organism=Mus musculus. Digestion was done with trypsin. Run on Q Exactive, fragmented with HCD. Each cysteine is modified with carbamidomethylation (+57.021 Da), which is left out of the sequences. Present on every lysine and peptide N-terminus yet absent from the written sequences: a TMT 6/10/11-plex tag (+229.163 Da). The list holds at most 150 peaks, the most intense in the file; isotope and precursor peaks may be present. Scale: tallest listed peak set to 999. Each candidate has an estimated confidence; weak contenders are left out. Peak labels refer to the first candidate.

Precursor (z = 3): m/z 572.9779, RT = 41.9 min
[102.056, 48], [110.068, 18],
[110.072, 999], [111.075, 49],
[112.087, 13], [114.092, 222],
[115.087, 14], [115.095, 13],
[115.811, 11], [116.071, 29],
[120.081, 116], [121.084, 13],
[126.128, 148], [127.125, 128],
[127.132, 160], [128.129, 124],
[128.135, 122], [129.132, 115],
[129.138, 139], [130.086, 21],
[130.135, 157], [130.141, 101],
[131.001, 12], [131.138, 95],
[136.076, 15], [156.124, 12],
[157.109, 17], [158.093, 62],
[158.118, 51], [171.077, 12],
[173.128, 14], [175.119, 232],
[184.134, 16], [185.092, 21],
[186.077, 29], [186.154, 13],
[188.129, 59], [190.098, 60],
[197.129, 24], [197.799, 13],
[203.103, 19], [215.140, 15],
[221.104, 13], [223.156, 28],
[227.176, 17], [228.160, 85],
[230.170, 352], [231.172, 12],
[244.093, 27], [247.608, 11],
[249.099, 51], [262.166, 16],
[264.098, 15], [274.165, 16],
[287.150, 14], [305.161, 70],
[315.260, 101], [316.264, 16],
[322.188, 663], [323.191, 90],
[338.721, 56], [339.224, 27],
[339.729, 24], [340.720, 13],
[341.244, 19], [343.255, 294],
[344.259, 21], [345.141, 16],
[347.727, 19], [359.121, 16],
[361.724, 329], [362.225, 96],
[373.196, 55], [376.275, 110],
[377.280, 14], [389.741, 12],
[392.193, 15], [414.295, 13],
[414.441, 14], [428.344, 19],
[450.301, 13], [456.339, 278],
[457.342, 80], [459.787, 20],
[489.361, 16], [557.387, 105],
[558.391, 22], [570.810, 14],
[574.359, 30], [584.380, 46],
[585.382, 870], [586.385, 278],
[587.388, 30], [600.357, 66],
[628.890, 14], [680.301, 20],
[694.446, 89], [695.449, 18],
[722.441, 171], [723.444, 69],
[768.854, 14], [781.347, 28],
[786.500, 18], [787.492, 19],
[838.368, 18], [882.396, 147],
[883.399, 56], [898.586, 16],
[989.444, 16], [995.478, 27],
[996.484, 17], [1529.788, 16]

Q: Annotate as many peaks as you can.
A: 175.119 y1 +R, 322.188 y2 +F, 680.301 y5 +NED, 781.347 y6 +T, 882.396 y7 +T, 995.478 y8 +I, 343.255 b1 +L, 456.339 b2 +L, 585.382 b3 +E, 722.441 b4 +H, 361.724 b4^2, 157.109 y1-H2O, 158.093 y1-NH3, 305.161 y2-NH3, 459.787 b6-H2O^2, 315.260 a1, 428.344 a2, 557.387 a3, 694.446 a4, 185.092 int(TT-H2O), 197.129 int(IT-H2O), 203.103 int(TT), 215.140 int(IT), 244.093 int(NE), 345.141 int(TNE), 359.121 int(NED), 102.056 immonium E, 110.072 immonium H, 112.087 immonium R-NH3, 120.081 immonium F, 230.170 whole tag, 126.128 reporter, 127.125 reporter, 127.132 reporter, 128.129 reporter, 128.135 reporter, 129.132 reporter, 129.138 reporter, 130.135 reporter, 130.141 reporter, 131.138 reporter, 111.075 immonium H isotope, 121.084 immonium F isotope, 231.172 whole tag isotope, 316.264 a1 isotope, 323.191 y2 isotope, 344.259 b1 isotope, 362.225 b4^2 isotope, 457.342 b2 isotope, 558.391 a3 isotope, 586.385 b3 isotope, 587.388 b3 2nd isotope, 695.449 a4 isotope, 723.444 b4 isotope, 883.399 y7 isotope, 996.484 y8 isotope

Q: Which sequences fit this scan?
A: LLEHITTNEDFR
Match confidence: secure, 99%